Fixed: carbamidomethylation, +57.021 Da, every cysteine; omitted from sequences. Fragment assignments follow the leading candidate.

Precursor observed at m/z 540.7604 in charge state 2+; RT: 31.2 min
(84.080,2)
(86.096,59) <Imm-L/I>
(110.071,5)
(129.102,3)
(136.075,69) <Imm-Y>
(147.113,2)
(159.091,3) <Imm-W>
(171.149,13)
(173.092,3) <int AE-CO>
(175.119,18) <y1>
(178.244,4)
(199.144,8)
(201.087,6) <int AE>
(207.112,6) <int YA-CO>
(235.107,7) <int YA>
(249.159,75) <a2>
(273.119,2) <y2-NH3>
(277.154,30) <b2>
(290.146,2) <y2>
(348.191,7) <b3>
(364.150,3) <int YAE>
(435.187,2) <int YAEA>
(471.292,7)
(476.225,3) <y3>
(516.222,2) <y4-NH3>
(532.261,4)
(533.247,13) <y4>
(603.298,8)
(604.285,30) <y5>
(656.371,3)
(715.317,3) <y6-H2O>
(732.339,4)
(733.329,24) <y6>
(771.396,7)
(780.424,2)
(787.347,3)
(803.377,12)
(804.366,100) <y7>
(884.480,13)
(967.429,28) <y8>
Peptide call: LYAEAGWN(deam)R (confidence 0.50); alternatively IYAEAGWN(deam)R (confidence 0.50)
Leucine and isoleucine cannot be told apart here.
Precursor neutral mass: 1079.506 Da

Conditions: This sample is of Prevotella intermedia ATCC 25611 = DSM 20706 origin. The sample: strain: ATCC 25611. Digested with trypsin. The peptides were measured on Orbitrap Fusion Lumos.